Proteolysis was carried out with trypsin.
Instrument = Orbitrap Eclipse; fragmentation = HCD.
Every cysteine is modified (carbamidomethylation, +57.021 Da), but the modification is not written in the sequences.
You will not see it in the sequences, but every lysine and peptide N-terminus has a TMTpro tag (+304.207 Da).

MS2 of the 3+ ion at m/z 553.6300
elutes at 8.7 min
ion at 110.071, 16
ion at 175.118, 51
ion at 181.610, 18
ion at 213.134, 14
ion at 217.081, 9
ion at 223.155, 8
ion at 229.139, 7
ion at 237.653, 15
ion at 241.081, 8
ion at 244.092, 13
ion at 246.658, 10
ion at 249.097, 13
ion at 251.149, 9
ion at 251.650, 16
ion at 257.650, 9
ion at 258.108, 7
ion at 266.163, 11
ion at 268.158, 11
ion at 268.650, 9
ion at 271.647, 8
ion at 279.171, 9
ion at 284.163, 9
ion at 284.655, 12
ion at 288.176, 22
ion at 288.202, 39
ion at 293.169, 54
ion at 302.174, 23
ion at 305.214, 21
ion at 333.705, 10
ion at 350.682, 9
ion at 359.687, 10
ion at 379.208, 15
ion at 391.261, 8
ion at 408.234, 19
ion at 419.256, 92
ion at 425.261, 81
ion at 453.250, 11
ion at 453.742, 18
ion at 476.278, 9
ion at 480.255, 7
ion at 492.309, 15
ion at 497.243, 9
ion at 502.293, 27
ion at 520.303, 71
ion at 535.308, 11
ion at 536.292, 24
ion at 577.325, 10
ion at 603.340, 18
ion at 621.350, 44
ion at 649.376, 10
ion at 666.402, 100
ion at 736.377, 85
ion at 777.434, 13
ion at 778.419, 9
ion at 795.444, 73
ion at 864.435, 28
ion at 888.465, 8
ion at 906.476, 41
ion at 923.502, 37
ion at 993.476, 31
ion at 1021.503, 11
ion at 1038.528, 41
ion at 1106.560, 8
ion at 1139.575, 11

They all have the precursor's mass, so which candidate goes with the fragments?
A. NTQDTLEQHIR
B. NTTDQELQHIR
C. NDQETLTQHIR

(B)
Looking at matched b and y ions, we get 10 for A, 17 for B and 6 for C.

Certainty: 99%
Fragment assignments: immonium H (110.071); y1 (175.118); y3^2+ (213.134); internal-TD (217.081); internal-HI-28 (223.155); internal-DQ (244.092); internal-HI (251.149); internal-QE (258.108); y4-17^2+ (268.650); y2 (288.202); intact tag (305.214); y5^2+ (333.705); internal-LQH (379.208); a1 (391.261); y3-17 (408.234); b1 (419.256); y3 (425.261); y7-18^2+ (453.250); y7-17^2+ (453.742); a2 (492.309); b2-18 (502.293); b2 (520.303); y4-18 (535.308); y4-17 (536.292); b3-18 (603.340); b3 (621.350); y5-17 (649.376); y5 (666.402); b4 (736.377); y6-18 (777.434); y6-17 (778.419); y6 (795.444); b5 (864.435); y7-17 (906.476); y7 (923.502); b6 (993.476); y8-17 (1021.503); y8 (1038.528); b7 (1106.560); y9 (1139.575)